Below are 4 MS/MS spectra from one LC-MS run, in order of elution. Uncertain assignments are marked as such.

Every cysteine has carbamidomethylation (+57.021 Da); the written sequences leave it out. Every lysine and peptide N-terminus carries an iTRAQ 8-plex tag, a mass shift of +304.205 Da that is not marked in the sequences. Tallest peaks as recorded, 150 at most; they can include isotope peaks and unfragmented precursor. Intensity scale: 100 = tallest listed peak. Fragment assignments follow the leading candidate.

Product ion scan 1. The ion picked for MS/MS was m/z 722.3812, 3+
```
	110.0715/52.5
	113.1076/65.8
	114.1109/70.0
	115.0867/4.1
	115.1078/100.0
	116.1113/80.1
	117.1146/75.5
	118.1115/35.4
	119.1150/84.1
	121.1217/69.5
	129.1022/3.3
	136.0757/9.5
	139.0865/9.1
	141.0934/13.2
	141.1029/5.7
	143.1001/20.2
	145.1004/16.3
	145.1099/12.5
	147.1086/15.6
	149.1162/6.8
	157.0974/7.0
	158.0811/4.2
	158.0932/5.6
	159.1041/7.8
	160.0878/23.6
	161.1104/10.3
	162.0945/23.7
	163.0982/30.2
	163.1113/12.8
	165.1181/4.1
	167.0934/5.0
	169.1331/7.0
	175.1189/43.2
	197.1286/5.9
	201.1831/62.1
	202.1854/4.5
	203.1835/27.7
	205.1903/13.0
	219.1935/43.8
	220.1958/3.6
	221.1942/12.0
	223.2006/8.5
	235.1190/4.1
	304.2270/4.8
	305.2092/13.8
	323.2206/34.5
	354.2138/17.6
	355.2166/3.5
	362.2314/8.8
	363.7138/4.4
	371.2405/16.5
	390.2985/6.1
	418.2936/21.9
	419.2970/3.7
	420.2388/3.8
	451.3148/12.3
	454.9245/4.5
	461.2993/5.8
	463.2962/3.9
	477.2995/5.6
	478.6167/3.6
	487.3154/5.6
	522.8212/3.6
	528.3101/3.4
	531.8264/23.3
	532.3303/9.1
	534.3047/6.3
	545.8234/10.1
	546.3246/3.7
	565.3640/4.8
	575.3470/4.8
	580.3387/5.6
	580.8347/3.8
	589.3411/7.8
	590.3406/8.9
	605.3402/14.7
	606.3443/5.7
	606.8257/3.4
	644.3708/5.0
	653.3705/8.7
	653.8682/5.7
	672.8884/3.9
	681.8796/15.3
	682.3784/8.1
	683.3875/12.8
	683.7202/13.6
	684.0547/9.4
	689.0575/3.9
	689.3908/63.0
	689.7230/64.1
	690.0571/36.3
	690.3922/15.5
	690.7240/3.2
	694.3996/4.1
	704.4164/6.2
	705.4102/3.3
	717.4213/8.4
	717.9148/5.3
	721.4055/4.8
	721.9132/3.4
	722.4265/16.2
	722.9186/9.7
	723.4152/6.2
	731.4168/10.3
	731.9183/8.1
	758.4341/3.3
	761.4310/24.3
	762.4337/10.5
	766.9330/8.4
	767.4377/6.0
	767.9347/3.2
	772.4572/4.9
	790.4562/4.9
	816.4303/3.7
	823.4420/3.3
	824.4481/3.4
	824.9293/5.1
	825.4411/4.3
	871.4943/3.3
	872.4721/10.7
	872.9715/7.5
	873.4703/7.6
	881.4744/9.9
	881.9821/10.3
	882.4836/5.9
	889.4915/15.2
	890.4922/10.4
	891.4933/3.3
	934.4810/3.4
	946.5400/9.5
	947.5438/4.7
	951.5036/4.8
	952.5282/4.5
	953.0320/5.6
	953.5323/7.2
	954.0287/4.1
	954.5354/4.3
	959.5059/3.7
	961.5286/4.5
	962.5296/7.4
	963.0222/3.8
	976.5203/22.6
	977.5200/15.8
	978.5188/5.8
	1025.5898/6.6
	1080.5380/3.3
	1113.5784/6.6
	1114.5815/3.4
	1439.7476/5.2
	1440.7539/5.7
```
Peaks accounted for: 110.0715: imm H; 113.1076: tag reporter; 114.1109: tag reporter; 115.1078: tag reporter; 116.1113: tag reporter; 117.1146: tag reporter; 118.1115: tag reporter; 119.1150: tag reporter; 121.1217: tag reporter; 305.2092: tag ion; 362.2314: b1+; 451.3148: y1+; 461.2993: b2+; 590.3406: b3+; 606.8257: b9++; 694.3996: y4+; 790.4562: b5+; 823.4420: y5+; 824.4481: y5+ M+1; 946.5400: b7+; 947.5438: b7+ M+1; 951.5036: y6+; 1080.5380: y7+
Best match: GVEVTVGHEQEEGGK isolated at M+2
Est. probability: 0.85
Matched intensity: 35%; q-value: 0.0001

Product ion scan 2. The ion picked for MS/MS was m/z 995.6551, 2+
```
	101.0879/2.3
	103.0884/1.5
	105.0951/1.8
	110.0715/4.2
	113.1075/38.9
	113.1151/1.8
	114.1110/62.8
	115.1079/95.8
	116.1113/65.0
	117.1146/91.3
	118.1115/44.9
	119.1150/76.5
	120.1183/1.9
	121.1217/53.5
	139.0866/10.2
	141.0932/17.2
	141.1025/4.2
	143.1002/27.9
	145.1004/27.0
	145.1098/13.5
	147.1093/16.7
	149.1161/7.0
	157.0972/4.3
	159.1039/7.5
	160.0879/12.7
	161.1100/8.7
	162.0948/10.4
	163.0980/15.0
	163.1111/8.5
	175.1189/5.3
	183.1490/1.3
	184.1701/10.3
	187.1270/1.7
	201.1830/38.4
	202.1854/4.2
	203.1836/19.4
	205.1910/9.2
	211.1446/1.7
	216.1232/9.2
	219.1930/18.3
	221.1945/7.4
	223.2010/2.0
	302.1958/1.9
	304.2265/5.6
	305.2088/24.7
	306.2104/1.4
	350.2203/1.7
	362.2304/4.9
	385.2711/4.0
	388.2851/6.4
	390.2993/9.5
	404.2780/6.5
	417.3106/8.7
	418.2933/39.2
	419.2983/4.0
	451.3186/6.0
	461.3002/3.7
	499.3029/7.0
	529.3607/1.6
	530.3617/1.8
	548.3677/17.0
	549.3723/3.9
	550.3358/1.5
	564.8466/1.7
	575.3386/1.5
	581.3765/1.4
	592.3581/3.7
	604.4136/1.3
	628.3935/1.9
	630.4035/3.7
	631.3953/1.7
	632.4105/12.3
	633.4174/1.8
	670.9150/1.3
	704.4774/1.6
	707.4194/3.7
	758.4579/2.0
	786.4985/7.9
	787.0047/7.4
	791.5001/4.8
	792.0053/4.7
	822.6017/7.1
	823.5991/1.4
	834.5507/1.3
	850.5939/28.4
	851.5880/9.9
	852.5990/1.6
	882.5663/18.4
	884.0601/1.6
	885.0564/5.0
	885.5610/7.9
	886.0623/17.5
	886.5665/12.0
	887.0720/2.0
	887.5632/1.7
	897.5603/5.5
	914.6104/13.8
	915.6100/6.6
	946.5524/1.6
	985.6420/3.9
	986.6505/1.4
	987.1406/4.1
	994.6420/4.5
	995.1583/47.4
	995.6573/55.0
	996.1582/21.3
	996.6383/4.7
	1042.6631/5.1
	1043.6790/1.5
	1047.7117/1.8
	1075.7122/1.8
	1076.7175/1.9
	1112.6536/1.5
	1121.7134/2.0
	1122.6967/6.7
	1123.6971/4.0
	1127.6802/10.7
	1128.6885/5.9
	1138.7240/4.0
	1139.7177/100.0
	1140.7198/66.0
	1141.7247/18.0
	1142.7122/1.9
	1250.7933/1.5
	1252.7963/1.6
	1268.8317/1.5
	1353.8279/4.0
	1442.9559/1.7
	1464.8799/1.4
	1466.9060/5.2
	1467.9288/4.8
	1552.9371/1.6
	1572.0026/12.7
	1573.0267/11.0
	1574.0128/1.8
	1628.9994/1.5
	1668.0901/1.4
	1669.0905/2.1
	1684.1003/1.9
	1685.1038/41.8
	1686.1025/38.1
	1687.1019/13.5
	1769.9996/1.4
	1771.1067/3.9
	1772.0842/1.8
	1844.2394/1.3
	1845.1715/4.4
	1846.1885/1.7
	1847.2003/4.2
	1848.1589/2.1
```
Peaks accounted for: 113.1075: tag reporter; 113.1151: tag reporter; 114.1110: tag reporter; 115.1079: tag reporter; 116.1113: tag reporter; 117.1146: tag reporter; 118.1115: tag reporter; 119.1150: tag reporter; 120.1183: tag reporter; 121.1217: tag reporter; 305.2088: tag ion; 306.2104: tag ion M+1; 390.2993: a1+; 418.2933: b1+; 419.2983: b1+ M+1; 451.3186: y1+; 529.3607: b5-H2O++; 530.3617: y2-H2O+; 548.3677: y2+; 549.3723: y2+ M+1; 592.3581: int PGAPLR; 704.4774: y3+; 786.4985: y9++; 787.0047: y9++ M+1; 822.6017: a2+; 823.5991: a2+ M+1; 850.5939: b2+; 914.6104: y5+; 915.6100: y5+ M+1; 985.6420: y6+; 986.6505: y6+ M+1; 995.1583: prec++; 995.6573: prec++ M+1; 996.1582: prec++ M+2; 1042.6631: y7+; 1047.7117: a5+; 1075.7122: b5+; 1076.7175: b5+ M+1; 1122.6967: y8-NH3+; 1123.6971: y8-NH3+ M+1; 1139.7177: y8+; 1140.7198: y8+ M+1; 1141.7247: y8+ M+2; 1268.8317: b7-NH3+; 1572.0026: y9+
Best match: LKPGAPLRPK isolated at M+1
Est. probability: 0.99
Matched intensity: 60%; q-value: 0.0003

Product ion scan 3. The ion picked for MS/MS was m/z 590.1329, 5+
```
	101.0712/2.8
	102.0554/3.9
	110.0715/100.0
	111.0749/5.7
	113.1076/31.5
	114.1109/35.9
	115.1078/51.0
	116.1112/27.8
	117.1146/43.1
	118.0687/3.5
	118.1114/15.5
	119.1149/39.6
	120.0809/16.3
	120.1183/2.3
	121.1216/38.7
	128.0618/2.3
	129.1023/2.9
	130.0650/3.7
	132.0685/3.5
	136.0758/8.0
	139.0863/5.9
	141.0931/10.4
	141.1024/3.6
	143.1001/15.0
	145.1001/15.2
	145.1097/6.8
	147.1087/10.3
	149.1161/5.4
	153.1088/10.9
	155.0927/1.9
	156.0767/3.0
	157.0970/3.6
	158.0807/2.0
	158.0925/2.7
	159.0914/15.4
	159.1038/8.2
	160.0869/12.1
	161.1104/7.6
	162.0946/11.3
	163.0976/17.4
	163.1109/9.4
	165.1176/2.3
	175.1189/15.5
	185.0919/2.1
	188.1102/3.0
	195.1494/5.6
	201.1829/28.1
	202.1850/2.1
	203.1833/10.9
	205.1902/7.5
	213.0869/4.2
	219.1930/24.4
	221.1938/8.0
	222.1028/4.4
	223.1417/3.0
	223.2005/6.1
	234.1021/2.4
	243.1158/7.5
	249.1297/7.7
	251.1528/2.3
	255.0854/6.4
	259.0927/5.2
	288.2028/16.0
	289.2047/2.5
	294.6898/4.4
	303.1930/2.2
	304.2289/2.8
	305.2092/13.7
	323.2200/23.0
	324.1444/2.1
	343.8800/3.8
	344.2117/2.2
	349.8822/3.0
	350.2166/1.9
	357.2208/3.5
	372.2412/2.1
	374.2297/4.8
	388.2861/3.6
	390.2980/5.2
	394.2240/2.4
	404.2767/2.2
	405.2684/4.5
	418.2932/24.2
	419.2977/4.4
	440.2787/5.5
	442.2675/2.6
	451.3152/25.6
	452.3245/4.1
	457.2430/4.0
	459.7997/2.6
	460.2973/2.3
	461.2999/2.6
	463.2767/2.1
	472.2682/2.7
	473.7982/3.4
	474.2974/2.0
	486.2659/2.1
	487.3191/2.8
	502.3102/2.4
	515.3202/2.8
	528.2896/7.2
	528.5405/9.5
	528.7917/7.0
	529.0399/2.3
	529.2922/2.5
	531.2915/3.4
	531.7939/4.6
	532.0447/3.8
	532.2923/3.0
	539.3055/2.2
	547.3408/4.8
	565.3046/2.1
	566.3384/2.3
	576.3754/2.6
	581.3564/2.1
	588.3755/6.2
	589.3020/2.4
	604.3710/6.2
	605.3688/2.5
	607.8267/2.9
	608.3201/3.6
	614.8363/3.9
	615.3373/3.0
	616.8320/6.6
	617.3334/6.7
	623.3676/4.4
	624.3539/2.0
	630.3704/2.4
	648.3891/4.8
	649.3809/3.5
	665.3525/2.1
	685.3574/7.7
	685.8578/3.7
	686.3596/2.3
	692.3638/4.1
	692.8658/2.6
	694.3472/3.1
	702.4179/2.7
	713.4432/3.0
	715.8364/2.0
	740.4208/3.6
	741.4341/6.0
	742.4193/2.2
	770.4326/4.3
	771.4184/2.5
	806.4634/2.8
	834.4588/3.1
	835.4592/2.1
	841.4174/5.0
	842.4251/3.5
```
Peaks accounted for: 101.0712: imm Q; 102.0554: imm E; 110.0715: imm H; 111.0749: imm H M+1; 113.1076: tag reporter; 114.1109: tag reporter; 115.1078: tag reporter; 116.1112: tag reporter; 117.1146: tag reporter; 118.1114: tag reporter; 119.1149: tag reporter; 120.1183: tag reporter; 121.1216: tag reporter; 159.0914: imm W; 294.6898: y2++; 305.2092: tag ion; 390.2980: a1+; 418.2932: b1+; 419.2977: b1+ M+1; 451.3152: y1+; 486.2659: b5++; 539.3055: b8+++; 547.3408: b2+; 588.3755: y2+; 630.3704: b3-H2O+; 648.3891: b3+; 702.4179: b6++; 742.4193: b7-NH3++; 771.4184: y11++; 806.4634: a4+; 834.4588: b4+; 835.4592: b4+ M+1
Best match: IETWHKPDLGTQENVHK isolated at M+2
Est. probability: 0.65

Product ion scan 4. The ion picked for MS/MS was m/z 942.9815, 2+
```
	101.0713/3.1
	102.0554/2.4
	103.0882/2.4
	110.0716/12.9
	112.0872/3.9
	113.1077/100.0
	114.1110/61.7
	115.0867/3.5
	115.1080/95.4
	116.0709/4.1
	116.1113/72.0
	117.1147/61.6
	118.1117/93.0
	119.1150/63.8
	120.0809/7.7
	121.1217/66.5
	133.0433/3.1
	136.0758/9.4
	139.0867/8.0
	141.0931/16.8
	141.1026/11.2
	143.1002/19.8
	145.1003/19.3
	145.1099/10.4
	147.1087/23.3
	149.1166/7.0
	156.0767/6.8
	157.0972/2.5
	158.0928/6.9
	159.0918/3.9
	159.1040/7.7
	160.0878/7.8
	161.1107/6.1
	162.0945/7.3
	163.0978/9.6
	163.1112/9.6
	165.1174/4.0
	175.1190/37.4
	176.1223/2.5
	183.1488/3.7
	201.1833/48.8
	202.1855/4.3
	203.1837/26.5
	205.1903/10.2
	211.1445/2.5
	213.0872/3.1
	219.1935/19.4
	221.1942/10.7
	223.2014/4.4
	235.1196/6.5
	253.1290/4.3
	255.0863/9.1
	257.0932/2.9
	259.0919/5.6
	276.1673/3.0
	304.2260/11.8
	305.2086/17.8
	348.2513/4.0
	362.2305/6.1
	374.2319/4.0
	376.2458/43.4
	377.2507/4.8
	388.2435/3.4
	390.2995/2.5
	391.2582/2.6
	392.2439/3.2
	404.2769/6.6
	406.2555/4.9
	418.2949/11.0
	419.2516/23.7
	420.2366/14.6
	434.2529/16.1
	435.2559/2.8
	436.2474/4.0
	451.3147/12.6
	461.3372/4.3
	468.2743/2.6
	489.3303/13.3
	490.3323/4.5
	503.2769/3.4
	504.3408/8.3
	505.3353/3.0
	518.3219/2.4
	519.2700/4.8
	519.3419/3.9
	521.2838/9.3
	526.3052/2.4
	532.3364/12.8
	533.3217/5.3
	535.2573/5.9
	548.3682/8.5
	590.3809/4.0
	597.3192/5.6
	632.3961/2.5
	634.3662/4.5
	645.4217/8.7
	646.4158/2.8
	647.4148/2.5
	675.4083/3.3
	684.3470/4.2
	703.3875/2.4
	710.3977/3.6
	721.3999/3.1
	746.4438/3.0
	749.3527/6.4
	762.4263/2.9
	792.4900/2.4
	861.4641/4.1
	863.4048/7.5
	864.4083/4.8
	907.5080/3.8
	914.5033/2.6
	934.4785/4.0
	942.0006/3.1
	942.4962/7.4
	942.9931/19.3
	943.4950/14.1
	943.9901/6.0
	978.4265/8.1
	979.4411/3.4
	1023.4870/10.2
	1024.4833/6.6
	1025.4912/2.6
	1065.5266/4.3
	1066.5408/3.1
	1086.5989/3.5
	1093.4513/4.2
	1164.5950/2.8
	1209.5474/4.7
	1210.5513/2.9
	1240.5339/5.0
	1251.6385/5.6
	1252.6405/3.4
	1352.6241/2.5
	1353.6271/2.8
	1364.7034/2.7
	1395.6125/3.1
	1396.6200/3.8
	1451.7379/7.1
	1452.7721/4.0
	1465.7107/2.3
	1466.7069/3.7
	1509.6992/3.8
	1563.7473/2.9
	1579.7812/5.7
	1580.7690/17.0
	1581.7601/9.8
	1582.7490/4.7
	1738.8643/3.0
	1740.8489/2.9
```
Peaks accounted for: 102.0554: imm E; 112.0872: imm R-NH3; 113.1077: tag reporter; 114.1110: tag reporter; 115.1080: tag reporter; 116.1113: tag reporter; 117.1147: tag reporter; 118.1117: tag reporter; 119.1150: tag reporter; 121.1217: tag reporter; 133.0433: imm C(cam); 158.0928: y1-NH3+; 175.1190: y1+; 176.1223: y1+ M+1; 391.2582: a1+; 419.2516: b1+; 504.3408: a2+; 519.2700: y4+; 532.3364: b2+; 645.4217: b3+; 749.3527: y6+; 792.4900: b4+; 863.4048: y7+; 864.4083: y7+ M+1; 907.5080: b5+; 934.4785: prec-NH3++; 978.4265: y8+; 1093.4513: y9+; 1240.5339: y10+; 1353.6271: y11+; 1466.7069: y12+; 1509.6992: b10-NH3+
Best match: NLLFN[Deamidated]DNTECLAR
Est. probability: 0.90
Matched intensity: 48%; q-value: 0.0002

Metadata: The material is from Homo sapiens. Tissue ground in liquid nitrogen, extracted in SDS/DTT/Tris buffer at 95 °C with sonication, tryptic digestion, iTRAQ labelling, LC-MS/MS on a Q Exactive. The protease here was trypsin. Instrument: Q Exactive.